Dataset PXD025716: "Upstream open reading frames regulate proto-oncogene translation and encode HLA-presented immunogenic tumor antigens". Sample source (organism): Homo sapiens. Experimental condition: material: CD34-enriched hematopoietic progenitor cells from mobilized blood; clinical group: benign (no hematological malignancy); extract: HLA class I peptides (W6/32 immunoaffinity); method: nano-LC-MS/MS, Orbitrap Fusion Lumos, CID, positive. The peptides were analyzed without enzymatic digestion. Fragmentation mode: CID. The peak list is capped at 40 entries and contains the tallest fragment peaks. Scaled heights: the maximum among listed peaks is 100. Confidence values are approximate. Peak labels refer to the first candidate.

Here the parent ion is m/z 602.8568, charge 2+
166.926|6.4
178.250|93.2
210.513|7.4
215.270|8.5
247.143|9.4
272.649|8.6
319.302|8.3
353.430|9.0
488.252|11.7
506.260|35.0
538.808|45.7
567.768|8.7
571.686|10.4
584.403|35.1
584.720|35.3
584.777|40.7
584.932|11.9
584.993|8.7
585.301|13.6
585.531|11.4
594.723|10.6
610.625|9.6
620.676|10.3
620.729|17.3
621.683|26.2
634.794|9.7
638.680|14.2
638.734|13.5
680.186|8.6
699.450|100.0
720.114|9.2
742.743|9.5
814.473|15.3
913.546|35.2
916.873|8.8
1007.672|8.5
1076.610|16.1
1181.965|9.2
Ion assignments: 699.450: y6, 814.473: y7, 913.546: y8, 1076.610: y9, 538.808: y9²⁺, 506.260: b4, 488.252: b4-H2O, 585.301: b5-H2O
Putative peptide: KYVDPVISKR
Estimated confidence: 90%
Mods: none
Molecular formula: C55H93N15O15
Matched intensity: 36%
Backbone bonds with an ion: 4 of 9
Source protein: Ensconsin (MAP7, Q14244)
Location: 189-198
Species: Homo sapiens
Measured neutral mass: 1203.699 Da
Order not shown by the fragments: P5-R10